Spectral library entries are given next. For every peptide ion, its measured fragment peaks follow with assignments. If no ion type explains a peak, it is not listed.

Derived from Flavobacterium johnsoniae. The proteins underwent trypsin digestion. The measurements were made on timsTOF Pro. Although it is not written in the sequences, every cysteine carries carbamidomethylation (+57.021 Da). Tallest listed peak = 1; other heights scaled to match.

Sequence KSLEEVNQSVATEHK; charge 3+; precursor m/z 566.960
458.266 (0.12) = b4, 471.224 (0.08) = int EVNQ, 514.262 (0.31) = y4, 585.303 (1.00) = y5, 668.359 (0.12) = b6-H2O,
684.365 (0.58) = y6, 686.372 (0.45) = b6, 771.402 (0.76) = y7, 782.393 (0.08) = b7-H2O, 800.410 (0.31) = b7,
881.444 (0.31) = y8-H2O, 882.423 (0.13) = y8-NH3, 997.501 (0.39) = b9-H2O, 998.473 (0.19) = b9-NH3, 1096.552 (0.17) = b10-H2O,
1114.594 (0.14) = b10
Certainty: almost certain

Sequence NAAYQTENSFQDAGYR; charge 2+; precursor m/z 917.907
257.122 (0.47) = b3, 338.179 (0.62) = y2, 395.206 (0.36) = y3, 420.189 (0.42) = b4, 548.244 (0.70) = b5,
649.289 (0.75) = b6, 709.319 (0.91) = y6, 856.391 (0.55) = y7, 908.889 (0.99) = parent-H2O++, 943.420 (0.42) = y8,
979.413 (0.35) = b9, 1057.470 (0.30) = y9, 1287.553 (0.82) = y11, 1415.596 (0.30) = y12, 1578.682 (1.00) = y13
Certainty: almost certain